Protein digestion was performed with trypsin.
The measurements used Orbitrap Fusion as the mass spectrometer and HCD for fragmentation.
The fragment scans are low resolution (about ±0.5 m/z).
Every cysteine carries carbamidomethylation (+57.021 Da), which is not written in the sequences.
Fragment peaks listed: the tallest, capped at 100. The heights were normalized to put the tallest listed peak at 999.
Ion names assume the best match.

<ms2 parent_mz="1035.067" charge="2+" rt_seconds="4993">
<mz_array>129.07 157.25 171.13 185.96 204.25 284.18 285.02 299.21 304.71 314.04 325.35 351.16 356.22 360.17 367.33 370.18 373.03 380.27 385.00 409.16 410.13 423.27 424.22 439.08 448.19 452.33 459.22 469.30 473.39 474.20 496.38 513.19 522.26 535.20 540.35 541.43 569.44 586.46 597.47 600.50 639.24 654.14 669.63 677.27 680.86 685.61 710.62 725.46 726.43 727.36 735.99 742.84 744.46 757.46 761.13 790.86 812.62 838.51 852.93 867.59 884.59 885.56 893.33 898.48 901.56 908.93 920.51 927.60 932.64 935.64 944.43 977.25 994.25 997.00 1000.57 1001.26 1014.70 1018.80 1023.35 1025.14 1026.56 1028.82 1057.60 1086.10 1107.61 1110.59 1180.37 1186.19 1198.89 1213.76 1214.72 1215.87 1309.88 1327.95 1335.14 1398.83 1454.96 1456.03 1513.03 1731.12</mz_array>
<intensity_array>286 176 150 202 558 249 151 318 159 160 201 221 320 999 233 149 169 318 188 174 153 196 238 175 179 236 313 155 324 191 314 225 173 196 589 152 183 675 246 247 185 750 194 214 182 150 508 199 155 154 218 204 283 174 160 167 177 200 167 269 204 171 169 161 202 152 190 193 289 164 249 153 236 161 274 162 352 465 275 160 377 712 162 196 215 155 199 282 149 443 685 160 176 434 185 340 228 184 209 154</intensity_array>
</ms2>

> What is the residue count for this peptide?
Its length is 23 residues.

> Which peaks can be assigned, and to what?
204.25 (y2) | 360.17 (y4) | 473.39 (y5) | 586.46 (y6) | 1014.70 (y10) | 1213.76 (y12) | 1454.96 (y15) | 129.07 (b2) | 927.60 (b12) | 569.44 (y6-NH3) | 867.59 (y9-H2O) | 356.22 (b5-H2O) | 469.30 (b6-H2O) | 540.35 (b7-H2O) | 725.46 (b10-H2O) | 838.51 (b11-H2O) | 1026.56 (p-H2O++) | 541.43 (b7-H2O 13C) | 1456.03 (y15 13C)

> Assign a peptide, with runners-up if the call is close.
GAGTSLAGGAIAQEDAIILGVGK
Confidence: confident, 99%
Other contenders: none

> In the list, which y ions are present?
y2, y4, y5, y6, y10, y12 and y15.

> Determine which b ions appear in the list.
b2 and b12.